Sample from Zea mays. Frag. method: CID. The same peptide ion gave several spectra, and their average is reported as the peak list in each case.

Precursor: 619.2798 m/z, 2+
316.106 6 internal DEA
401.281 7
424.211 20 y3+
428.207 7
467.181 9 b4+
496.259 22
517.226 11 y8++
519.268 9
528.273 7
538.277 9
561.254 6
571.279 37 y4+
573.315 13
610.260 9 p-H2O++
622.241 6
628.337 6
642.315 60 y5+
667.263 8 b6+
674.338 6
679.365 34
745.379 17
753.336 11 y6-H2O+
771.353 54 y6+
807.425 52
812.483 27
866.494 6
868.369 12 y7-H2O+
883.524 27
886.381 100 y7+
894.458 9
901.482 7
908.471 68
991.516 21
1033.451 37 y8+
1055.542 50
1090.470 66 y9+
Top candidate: FGFDEAFNYK (0.99)
Modified residues: none
Calculated mass: 1236.5451 Da
Stretches of unproven order: N8-K10